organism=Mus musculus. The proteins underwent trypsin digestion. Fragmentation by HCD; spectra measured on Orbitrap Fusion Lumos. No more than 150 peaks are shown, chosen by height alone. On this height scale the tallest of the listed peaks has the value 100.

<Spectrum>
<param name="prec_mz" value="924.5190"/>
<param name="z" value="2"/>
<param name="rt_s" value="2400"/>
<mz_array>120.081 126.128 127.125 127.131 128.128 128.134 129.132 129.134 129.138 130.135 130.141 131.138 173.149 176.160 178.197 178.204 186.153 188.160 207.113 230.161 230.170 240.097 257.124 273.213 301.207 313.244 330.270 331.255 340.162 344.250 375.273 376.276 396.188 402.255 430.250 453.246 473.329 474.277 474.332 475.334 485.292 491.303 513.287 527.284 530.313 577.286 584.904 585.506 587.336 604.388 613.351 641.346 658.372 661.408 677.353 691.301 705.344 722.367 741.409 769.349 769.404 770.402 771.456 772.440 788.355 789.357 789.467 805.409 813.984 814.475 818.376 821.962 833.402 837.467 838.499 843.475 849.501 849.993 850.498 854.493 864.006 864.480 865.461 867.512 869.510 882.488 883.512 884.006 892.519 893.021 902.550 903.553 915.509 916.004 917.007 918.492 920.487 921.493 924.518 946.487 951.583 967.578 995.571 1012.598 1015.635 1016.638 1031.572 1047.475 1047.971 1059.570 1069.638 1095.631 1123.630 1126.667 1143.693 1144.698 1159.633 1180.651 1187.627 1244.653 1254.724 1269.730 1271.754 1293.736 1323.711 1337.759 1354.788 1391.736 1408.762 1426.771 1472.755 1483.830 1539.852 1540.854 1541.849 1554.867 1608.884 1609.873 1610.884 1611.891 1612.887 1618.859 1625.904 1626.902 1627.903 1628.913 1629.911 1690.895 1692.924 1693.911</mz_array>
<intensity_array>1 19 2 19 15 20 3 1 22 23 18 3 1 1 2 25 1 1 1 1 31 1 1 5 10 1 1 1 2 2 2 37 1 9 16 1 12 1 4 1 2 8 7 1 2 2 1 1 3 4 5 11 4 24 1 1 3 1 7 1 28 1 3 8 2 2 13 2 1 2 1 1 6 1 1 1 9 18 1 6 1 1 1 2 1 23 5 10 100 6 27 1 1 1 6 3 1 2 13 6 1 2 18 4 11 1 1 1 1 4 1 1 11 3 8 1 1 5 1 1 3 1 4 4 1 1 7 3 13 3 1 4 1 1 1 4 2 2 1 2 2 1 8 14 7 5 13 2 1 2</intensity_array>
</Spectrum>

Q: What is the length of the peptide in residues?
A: 12 residues in total.

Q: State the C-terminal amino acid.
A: Residue: lysine (K).

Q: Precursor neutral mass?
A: In daltons, 1847.023, from (m/z − 1.00728) × 2.

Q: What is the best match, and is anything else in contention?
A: (+229.16)-AEM(+15.99)QQILQGLDK(+229.16)
Estimated confidence: confident, 99%

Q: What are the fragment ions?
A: 126.128 is reporter ion, 127.125 is reporter ion, 127.131 is reporter ion, 128.128 is reporter ion, 128.134 is reporter ion, 129.132 is reporter ion, 129.134 is reporter ion, 129.138 is reporter ion, 130.135 is reporter ion, 130.141 is reporter ion, 131.138 is reporter ion, 230.170 is intact tag, 273.213 is a(1), 301.207 is b(1), 376.276 is y(1), 402.255 is a(2), 430.250 is b(2), 474.277 is y(2)-NH3, 491.303 is y(2), 513.287 is b(3)-CH4SO, 577.286 is b(3), 604.388 is y(3), 641.346 is b(4)-CH4SO, 661.408 is y(4), 677.353 is a(4), 705.344 is b(4), 769.404 is b(5)-CH4SO, 770.402 is b(5)-CH4SO iso1, 771.456 is y(5)-H2O, 772.440 is y(5)-NH3, 789.467 is y(5), 805.409 is a(5), 833.402 is b(5), 882.488 is b(6)-CH4SO, 892.519 is precursor-CH4SO^2, 893.021 is precursor-CH4SO^2 iso1, 902.550 is y(6), 903.553 is y(6) iso1, 915.509 is precursor-H2O^2, 916.004 is precursor-H2O^2 iso1, 918.492 is a(6), 924.518 is precursor^2, 946.487 is b(6), 995.571 is b(7)-CH4SO, 1015.635 is y(7), 1016.638 is y(7) iso1, 1031.572 is a(7), 1059.570 is b(7), 1123.630 is b(8)-CH4SO, 1126.667 is y(8)-NH3, 1143.693 is y(8), 1144.698 is y(8) iso1, 1159.633 is a(8), 1180.651 is b(9)-CH4SO, 1187.627 is b(8), 1244.653 is b(9), 1254.724 is y(9)-NH3, 1271.754 is y(9), 1293.736 is b(10)-CH4SO, 1354.788 is y(10)-CH4SO, 1408.762 is b(11)-CH4SO, 1472.755 is b(11), 1483.830 is y(11)-CH4SO

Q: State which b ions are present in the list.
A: b1, b2, b3, b4, b5, b6, b7, b8, b9 and b11.

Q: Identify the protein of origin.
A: Argininosuccinate lyase (Asl, Q91YI0), residues 58 to 69.